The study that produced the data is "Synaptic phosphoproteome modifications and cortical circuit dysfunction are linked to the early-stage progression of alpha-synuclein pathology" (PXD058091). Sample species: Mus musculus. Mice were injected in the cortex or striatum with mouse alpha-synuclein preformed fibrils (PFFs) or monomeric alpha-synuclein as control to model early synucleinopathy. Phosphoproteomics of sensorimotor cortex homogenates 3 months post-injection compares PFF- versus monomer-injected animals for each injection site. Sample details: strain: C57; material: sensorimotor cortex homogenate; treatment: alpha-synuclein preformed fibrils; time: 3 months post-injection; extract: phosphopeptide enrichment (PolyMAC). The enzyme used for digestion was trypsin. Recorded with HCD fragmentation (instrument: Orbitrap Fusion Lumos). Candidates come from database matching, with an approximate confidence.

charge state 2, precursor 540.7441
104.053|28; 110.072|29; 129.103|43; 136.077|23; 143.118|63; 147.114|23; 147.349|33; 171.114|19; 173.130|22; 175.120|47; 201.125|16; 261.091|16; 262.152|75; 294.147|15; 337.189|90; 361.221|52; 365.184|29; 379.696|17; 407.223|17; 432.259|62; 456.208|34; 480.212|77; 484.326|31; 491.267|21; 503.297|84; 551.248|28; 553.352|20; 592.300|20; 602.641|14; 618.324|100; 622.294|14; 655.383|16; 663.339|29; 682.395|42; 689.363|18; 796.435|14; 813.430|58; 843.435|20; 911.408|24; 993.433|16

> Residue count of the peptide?
10 amino acid residues.

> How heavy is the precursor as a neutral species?
Evaluating 2 × (m/z − 1.00728) gives 1079.474 Da.

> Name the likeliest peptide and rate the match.
(-17.03)-QLS(+79.97)ADAAVSR (firm)

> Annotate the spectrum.
618.324	y6
503.297	y5
480.212	b5-98
262.152	y2
143.118	int. AV-28
432.259	y4
361.221	y3
175.120	y1
365.184	b4-98
551.248	b6-98
171.114	int. AV
689.363	y7
379.696	y8-98^2
294.147	b3-98

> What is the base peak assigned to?
The peak at m/z 618.324 is assigned to y6, which represents the last 6 residues (DAAVSR), charge 1+.

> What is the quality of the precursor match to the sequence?
Calculated m/z: 540.7397; error: +8.1 ppm.

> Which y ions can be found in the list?
y1, y2, y3, y4, y5, y6 and y7.

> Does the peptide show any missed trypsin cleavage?
No missed cleavages.